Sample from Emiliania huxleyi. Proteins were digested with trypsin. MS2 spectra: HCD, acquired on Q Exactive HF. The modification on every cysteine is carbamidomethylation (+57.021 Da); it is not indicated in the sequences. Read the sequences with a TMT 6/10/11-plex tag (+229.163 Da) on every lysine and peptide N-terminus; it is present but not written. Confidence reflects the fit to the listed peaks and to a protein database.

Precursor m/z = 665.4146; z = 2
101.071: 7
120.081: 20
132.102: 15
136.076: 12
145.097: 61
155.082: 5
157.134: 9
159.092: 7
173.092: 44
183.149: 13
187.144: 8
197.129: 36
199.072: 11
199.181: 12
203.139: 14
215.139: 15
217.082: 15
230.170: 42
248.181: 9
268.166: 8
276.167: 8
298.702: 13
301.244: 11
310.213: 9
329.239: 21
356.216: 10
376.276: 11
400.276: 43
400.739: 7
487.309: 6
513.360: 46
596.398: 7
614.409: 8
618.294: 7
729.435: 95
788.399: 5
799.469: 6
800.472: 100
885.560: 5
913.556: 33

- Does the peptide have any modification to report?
  The answer is no.

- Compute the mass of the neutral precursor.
  First m/z − 1.00728, then × 2: 1328.815 Da.

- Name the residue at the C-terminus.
  Leucine or isoleucine, written L/I.

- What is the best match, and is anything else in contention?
  VAITDAIITAL - very strong

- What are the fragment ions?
  m/z 132.102: y1+
m/z 203.139: y2+
m/z 329.239: b1+
m/z 400.276: b2+
m/z 513.360: b3+
m/z 614.409: b4+
m/z 729.435: b5+
m/z 800.472: b6+
m/z 913.556: b7+
m/z 596.398: b4-H2O+
m/z 301.244: a1+
m/z 885.560: a7+
m/z 145.097: int TA-CO
m/z 155.082: int TA-H2O
m/z 173.092: int TA
m/z 187.144: int IT-CO
m/z 197.129: int IT-H2O
m/z 199.072: int TD-H2O
m/z 215.139: int IT
m/z 217.082: int TD
m/z 230.170: intact tag